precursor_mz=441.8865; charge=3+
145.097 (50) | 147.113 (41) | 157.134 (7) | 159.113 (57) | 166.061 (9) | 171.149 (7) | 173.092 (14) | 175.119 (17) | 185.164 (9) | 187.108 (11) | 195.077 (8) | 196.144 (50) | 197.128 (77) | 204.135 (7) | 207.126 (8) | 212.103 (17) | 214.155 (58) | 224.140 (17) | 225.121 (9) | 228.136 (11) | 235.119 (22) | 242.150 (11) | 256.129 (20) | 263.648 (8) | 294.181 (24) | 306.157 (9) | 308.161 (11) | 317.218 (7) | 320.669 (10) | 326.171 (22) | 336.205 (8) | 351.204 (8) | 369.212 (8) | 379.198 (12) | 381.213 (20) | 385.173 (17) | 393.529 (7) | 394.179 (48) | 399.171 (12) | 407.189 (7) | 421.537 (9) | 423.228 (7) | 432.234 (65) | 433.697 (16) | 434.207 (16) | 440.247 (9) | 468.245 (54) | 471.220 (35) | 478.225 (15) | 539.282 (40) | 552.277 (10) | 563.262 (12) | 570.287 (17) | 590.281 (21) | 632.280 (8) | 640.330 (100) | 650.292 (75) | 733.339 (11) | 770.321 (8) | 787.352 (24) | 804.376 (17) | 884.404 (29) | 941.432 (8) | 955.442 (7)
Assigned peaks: 175.119 y1+ +R, 306.157 y2+ +M, 563.262 y4+ +EQ, 650.292 y5+ +S, 787.352 y6+ +H, 394.179 y6++, 884.404 y7+ +P, 955.442 y8+ +A, 478.225 y8++, 256.129 b2+ +(+26.02)-TQ, 369.212 b3+ +L, 440.247 b4+ +A, 632.280 y5-H2O+, 770.321 y6-NH3+, 385.173 y6-H2O++, 433.697 y7-H2O++, 590.281 y10-NH3++, 351.204 b3-H2O+, 228.136 a2+
Peptide: (+26.02)-TQLAPHSEQMR
Certainty: 80%
Other possibilities: none

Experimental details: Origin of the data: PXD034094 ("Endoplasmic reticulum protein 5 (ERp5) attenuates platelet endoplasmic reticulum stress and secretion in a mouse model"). The analysed material came from Mus musculus. The sample: genotype: wild type; material: platelet releasate; treatment: thrombin 0.5 U/ml; time: 5 min; sex: male. The protease used was trypsin. How were the spectra acquired? On Q Exactive HF, using HCD.